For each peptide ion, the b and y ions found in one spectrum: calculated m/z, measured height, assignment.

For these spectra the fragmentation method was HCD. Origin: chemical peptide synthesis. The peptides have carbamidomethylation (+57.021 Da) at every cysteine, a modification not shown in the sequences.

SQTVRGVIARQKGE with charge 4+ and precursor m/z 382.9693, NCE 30
-----
(148.060 160) = y(1)
(205.082 130) = y(2)
(216.098 100) = b(2)
(333.177 20) = y(3)
(344.690 30) = y(6)^2
(356.881 20) = b(10)^3
(371.888 70) = y(10)^3
(401.233 70) = y(7)^2
(404.911 100) = y(11)^3
(421.248 40) = b(8)^2
(438.593 999) = y(12)^3
(442.265 10) = b(12)^3
(450.767 20) = y(8)^2
(461.272 10) = b(13)^3
(479.277 60) = y(9)^2
(481.279 100) = y(13)^3
(557.328 20) = y(10)^2
(598.847 10) = b(11)^2
(606.862 30) = y(11)^2
(617.337 30) = y(5)
(657.386 30) = y(12)^2
(688.374 100) = y(6)
(801.458 40) = y(7)
-----

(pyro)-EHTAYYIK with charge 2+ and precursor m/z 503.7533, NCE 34
-----
(147.113 839) = y(1)
(249.098 999) = b(2)
(260.197 400) = y(2)
(350.146 559) = b(3)
(421.183 999) = b(4)
(423.260 260) = y(3)
(448.237 30) = y(7)^2
(584.246 859) = b(5)
(586.324 200) = y(4)
(657.361 240) = y(5)
(747.310 140) = b(6)
(758.408 370) = y(6)
-----

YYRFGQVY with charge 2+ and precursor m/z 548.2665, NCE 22
-----
(182.081 799) = y(1)
(281.150 290) = y(2)
(327.134 60) = b(2)
(408.195 240) = b(6)^2
(457.730 490) = b(7)^2
(483.235 110) = b(3)
(613.298 40) = y(5)
(630.303 40) = b(4)
(687.325 40) = b(5)
(769.399 210) = y(6)
(815.383 889) = b(6)
(914.452 999) = b(7)
(932.462 80) = y(7)
-----

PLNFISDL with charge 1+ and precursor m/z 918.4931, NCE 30
-----
(132.102 80) = y(1)
(211.144 250) = b(2)
(325.187 999) = b(3)
(472.255 819) = b(4)
(585.340 160) = b(5)
(672.372 140) = b(6)
(787.398 100) = b(7)
-----

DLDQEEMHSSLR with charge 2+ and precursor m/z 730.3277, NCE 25
-----
(175.119 160) = y(1)
(229.118 220) = b(2)
(288.203 30) = y(2)
(344.145 160) = b(3)
(375.235 180) = y(3)
(462.267 519) = y(4)
(472.204 110) = b(4)
(558.759 589) = y(9)^2
(599.326 480) = y(5)
(601.246 220) = b(5)
(616.272 999) = y(10)^2
(672.814 430) = y(11)^2
(859.409 539) = y(7)
(861.329 110) = b(7)
(988.452 470) = y(8)
(998.388 270) = b(8)
(1085.420 100) = b(9)
(1116.510 140) = y(9)
(1172.452 30) = b(10)
(1231.537 190) = y(10)
(1285.536 60) = b(11)
-----

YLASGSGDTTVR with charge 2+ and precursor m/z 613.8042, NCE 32
-----
(175.119 60) = y(1)
(274.187 10) = y(2)
(277.155 509) = b(2)
(348.192 90) = b(3)
(375.235 20) = y(3)
(440.212 20) = y(9)^2
(476.283 140) = y(4)
(591.310 20) = y(5)
(648.331 100) = y(6)
(735.363 100) = y(7)
(792.385 290) = y(8)
(879.417 500) = y(9)
(950.454 999) = y(10)
(1063.538 50) = y(11)
-----

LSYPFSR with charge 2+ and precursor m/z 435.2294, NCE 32
-----
(175.119 120) = y(1)
(201.123 110) = b(2)
(253.640 290) = y(4)^2
(262.151 50) = y(2)
(335.171 40) = y(5)^2
(409.219 140) = y(3)
(506.272 999) = y(4)
(669.336 320) = y(5)
(756.367 400) = y(6)
-----

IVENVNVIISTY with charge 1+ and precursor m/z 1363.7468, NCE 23
-----
(456.245 20) = b(4)
(555.314 120) = b(5)
(596.329 20) = y(5)
(669.357 210) = b(6)
(695.397 20) = y(6)
(768.425 839) = b(7)
(809.440 70) = y(7)
(881.509 999) = b(8)
(908.509 20) = y(8)
(994.593 979) = b(9)
(1022.552 20) = y(9)
(1081.625 230) = b(10)
(1151.594 30) = y(10)
(1182.673 80) = b(11)
-----

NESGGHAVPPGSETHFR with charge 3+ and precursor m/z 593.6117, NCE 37
-----
(175.119 180) = y(1)
(230.127 60) = y(3)^2
(244.093 210) = b(2)
(280.651 50) = y(4)^2
(291.617 100) = b(6)^2
(322.187 130) = y(2)
(327.136 100) = b(7)^2
(331.125 20) = b(3)
(345.172 10) = y(5)^2
(376.670 30) = b(8)^2
(388.688 50) = y(6)^2
(417.199 50) = y(7)^2
(425.196 20) = b(9)^2
(445.168 20) = b(5)
(459.246 150) = y(3)
(465.725 659) = y(8)^2
(514.251 889) = y(9)^2
(560.294 310) = y(4)
(582.227 200) = b(6)
(653.264 509) = b(7)
(689.337 130) = y(5)
(752.332 420) = b(8)
(776.369 200) = y(6)
(833.390 599) = y(7)
(930.443 999) = y(8)
(1027.496 809) = y(9)
(1126.564 70) = y(10)
(1197.601 40) = y(11)
-----